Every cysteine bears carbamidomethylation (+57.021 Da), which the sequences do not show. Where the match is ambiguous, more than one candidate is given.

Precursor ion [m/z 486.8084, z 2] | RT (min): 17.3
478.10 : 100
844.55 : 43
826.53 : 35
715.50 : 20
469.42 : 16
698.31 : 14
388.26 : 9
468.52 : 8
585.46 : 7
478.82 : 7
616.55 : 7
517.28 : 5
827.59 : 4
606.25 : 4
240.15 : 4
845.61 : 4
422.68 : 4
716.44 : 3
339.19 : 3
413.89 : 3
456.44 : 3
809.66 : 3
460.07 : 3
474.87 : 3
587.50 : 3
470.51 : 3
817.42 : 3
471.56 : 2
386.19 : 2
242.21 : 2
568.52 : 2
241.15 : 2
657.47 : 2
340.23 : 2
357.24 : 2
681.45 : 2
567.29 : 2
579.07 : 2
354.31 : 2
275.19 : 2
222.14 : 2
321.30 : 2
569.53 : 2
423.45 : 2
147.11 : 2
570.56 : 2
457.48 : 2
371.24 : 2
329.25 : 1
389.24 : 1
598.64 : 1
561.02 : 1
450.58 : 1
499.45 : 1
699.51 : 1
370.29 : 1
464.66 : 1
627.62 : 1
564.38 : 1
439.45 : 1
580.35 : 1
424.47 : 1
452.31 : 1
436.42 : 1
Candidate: KEVVELKK
Match probability: 0.99
Lower-ranked matches: nothing close
Molecular formula: C44H81N11O13
Calculated mass: 971.6015 Da
Precursor error: +0.7 ppm
Bond coverage: 7 of 7
From protein: Small ribosomal subunit protein uS2 (rpsB, A6QGF6)
Position in protein: 132-139
Order taken from the database: none
Fragment annotation: 388.26 [y3]; 517.28 [y4]; 616.55 [y5]; 715.50 [y6]; 844.55 [y7]; 357.24 [b3]; 456.44 [b4]; 585.46 [b5]; 698.31 [b6]; 826.53 [b7]; 240.15 [b2-18]; 339.19 [b3-18]; 478.10 [prec-18^2]; 389.24 [y3 13C]; 699.51 [b6 13C]; 716.44 [y6 13C]; 845.61 [y7 13C]

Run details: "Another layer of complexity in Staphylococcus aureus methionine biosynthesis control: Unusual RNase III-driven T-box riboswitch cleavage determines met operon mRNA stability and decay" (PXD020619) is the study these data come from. The sample comes from Staphylococcus aureus subsp. aureus str. Newman. Protease used: trypsin. Fragmentation technique: CID. Fragment m/z values are accurate only to about 0.5.